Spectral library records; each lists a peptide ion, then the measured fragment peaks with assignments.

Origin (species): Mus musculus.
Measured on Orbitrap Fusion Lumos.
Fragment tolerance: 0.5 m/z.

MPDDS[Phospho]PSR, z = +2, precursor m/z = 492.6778
[853.24,14] [y7]
[773.32,7]
[756.24,35] [y6]
[755.28,50] [y7-H3PO4]
[702.25,8]
[659.20,24]
[658.17,36] [y6-H3PO4]
[641.31,10] [y5]
[640.12,8]
[544.15,10] [y5-H3PO4 M+1]
[543.20,40] [y5-H3PO4]
[526.20,7] [y4]
[474.18,14]
[468.88,9]
[447.25,8]
[443.81,11] [p-H3PO4 2+]
[428.88,14]
[427.97,28]
[427.15,37] [y7 2+]
[420.91,14]
[419.89,12]
[404.00,12]
[403.07,10]
[402.06,12]
[397.12,18]
[395.21,10]
[394.31,24]
[391.11,8]
[387.61,8]
[383.85,11]
[378.98,12]
[378.23,42] [y7-H3PO4 2+]
[371.99,8]
[369.99,18]
[368.95,9]
[360.24,11] [y3 M+1]
[359.21,50] [y3]
[356.83,8]
[355.60,7]
[352.24,7]
[348.00,12]
[344.21,8] [b3]
[342.96,7]
[336.98,8]
[335.76,9]
[329.98,11]
[329.02,13]
[327.90,9]
[311.03,14]
[304.27,13]
[288.00,16]
[262.28,10] [y2]
[245.03,7] [y2-NH3]
[225.97,7]
[213.19,20]
[201.10,7] [a2]
[191.03,7]
[185.06,16]
[175.13,18] [y1]
[164.95,11]
[137.11,21]
[136.03,100]
[130.13,13]
[129.12,19]
Estimated probability: 99%

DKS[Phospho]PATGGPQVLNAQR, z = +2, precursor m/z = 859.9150
[1309.57,25] [y13 M+1]
[1308.70,25] [y13]
[1140.63,39] [y11]
[1039.42,50] [y10]
[1020.61,44]
[982.29,29] [y9]
[961.93,23]
[925.38,20] [y8]
[871.29,24]
[811.12,29]
[810.31,26] [y7-H2O]
[787.95,28]
[767.97,24]
[762.37,37]
[753.02,22]
[750.23,27]
[748.03,29]
[741.04,21]
[726.16,25]
[722.14,22]
[701.55,21]
[700.33,22] [y6]
[697.36,21]
[691.98,29]
[674.21,26]
[672.21,23]
[665.61,23]
[658.77,25]
[655.34,28]
[650.39,24]
[636.48,20]
[627.63,22]
[626.73,20]
[625.64,24]
[612.28,30]
[607.13,26]
[605.21,28]
[601.17,33] [y5]
[540.44,22]
[531.58,29]
[523.12,23]
[511.11,34] [b11-H3PO4 2+]
[503.48,30]
[491.46,29]
[426.36,37]
[416.99,26]
[394.00,22] [b3-NH3]
[373.11,22]
[368.08,24]
[357.05,25] [y3-NH3]
[324.00,21]
[323.10,32]
[313.14,38] [b3-H3PO4]
[278.13,23]
[271.10,22]
[244.12,26] [b2]
[242.08,33]
[226.04,67] [b2-H2O]
[209.11,33]
[195.07,21]
[147.07,27]
[136.10,100]
[130.12,23]
[129.01,82]
Estimated probability: 99%

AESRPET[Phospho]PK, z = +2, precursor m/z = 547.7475
[754.30,14] [b7-H3PO4 M+1]
[753.26,61] [b7-H3PO4]
[670.31,12] [b6]
[553.12,17]
[530.08,20]
[529.16,15]
[517.22,20]
[503.53,9]
[499.42,25]
[498.63,100] [p-H3PO4 2+]
[490.11,28]
[489.27,13]
[483.87,26]
[483.10,22]
[476.97,20]
[475.98,18]
[475.04,48] [b8 2+]
[474.17,10]
[469.50,11]
[468.28,15]
[462.36,22]
[459.24,16]
[458.01,10]
[456.97,12]
[450.24,16]
[449.12,28]
[447.99,12]
[447.09,10]
[445.10,10]
[444.15,17] [b4]
[439.08,10]
[438.34,9]
[433.00,10]
[431.96,11]
[430.95,11]
[425.37,11]
[413.03,9]
[412.06,12]
[411.15,12]
[405.04,12]
[404.09,12]
[403.07,28]
[400.00,9]
[398.91,24]
[393.76,11]
[387.01,9]
[385.09,27]
[369.29,10]
[368.05,11]
[367.12,9]
[359.09,9]
[357.09,12]
[356.20,10]
[355.09,15]
[327.19,15] [y3-H3PO4]
[310.12,10]
[248.01,9]
[244.16,43] [y2]
[229.13,10]
[226.13,16] [y2-H2O]
[201.16,13] [b2]
[173.13,11] [a2]
[147.08,17] [y1]
[129.09,17] [y1-H2O]
Estimated probability: 99%